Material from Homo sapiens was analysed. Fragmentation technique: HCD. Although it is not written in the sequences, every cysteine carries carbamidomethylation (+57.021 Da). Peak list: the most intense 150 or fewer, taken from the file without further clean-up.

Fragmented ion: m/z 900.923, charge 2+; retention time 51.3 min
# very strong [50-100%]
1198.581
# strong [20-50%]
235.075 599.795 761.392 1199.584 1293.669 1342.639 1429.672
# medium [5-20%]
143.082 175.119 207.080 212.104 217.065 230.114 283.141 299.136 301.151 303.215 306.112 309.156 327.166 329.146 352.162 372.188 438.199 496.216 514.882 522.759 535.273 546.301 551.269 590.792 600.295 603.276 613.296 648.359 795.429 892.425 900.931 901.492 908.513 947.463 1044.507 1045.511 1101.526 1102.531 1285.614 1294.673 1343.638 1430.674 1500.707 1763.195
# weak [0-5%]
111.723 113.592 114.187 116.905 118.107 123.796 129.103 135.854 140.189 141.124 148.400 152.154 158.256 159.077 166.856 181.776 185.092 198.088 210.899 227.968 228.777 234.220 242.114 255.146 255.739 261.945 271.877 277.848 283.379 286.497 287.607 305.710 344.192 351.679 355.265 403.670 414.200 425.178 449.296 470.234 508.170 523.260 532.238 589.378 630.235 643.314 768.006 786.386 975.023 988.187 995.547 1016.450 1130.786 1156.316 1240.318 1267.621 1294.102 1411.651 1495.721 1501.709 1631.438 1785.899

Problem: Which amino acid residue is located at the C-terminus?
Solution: Arginine (R)

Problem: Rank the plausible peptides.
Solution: AASAASGSPGPGEGSAGGEKR (prob. 90%)

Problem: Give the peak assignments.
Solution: [(1198.581, "y13"), (1199.584, "y13 iso1"), (599.795, "y13^2"), (761.392, "y8"), (1429.672, "y16"), (1342.639, "y15"), (212.104, "b3-H2O"), (600.295, "y13^2 iso1"), (1285.614, "y14"), (1343.638, "y15 iso1"), (1044.507, "y11"), (283.141, "b4-H2O"), (230.114, "b3"), (1101.526, "y12"), (301.151, "b4"), (372.188, "b5"), (303.215, "y2"), (1430.674, "y16 iso1"), (1500.707, "y17"), (522.759, "y11^2"), (551.269, "y12^2"), (1045.511, "y11 iso1"), (299.136, "internal-GSPG"), (143.082, "b2"), (546.301, "y5"), (175.119, "y1"), (1102.531, "y12 iso1"), (590.792, "y13-H2O^2"), (892.425, "parent-NH3^2"), (900.931, "parent^2"), (438.199, "internal-PGPGE"), (947.463, "y10"), (329.146, "internal-SGSP"), (603.276, "b8"), (309.156, "internal-PGPG"), (643.314, "y14^2"), (1411.651, "y16-H2O"), (523.260, "y11^2 iso1"), (242.114, "internal-GSP"), (1501.709, "y17 iso1"), (185.092, "internal-SP"), (344.192, "a5"), (159.077, "internal-AS")]